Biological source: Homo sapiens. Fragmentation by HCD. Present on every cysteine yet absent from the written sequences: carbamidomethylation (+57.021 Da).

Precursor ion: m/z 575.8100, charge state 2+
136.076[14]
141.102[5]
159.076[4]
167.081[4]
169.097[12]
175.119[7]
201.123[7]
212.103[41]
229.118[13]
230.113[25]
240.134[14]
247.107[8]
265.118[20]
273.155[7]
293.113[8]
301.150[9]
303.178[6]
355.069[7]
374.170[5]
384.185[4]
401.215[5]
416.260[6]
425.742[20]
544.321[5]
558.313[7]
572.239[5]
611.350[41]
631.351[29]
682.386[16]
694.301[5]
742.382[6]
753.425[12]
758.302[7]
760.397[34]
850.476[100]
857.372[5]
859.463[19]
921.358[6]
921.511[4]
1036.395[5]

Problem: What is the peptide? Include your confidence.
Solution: ASAAPAAPLPER [0.90]

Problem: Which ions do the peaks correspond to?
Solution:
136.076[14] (?)
141.102[5] (internal AP-28)
159.076[4] (b(2))
167.081[4] (?)
169.097[12] (internal AP)
175.119[7] (y(1))
201.123[7] (?)
212.103[41] (b(3)-18)
229.118[13] (?)
230.113[25] (b(3))
240.134[14] (internal AAP)
247.107[8] (?)
265.118[20] (?)
273.155[7] (a(4))
293.113[8] (?)
301.150[9] (b(4))
303.178[6] (?)
355.069[7] (?)
374.170[5] (?)
384.185[4] (y(3)-17)
401.215[5] (y(3))
416.260[6] (?)
425.742[20] (y(8)^2)
544.321[5] (?)
558.313[7] (?)
572.239[5] (?)
611.350[41] (y(5))
631.351[29] (?)
682.386[16] (y(6))
694.301[5] (?)
742.382[6] (?)
753.425[12] (y(7))
758.302[7] (?)
760.397[34] (?)
850.476[100] (y(8))
857.372[5] (?)
859.463[19] (?)
921.358[6] (?)
921.511[4] (y(9))
1036.395[5] (?)

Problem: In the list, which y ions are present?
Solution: y1, y3, y5, y6, y7, y8 and y9.

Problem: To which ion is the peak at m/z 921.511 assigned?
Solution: The ion at m/z 921.511 is y(9), corresponding to the last 9 residues (APAAPLPER), charge 1+.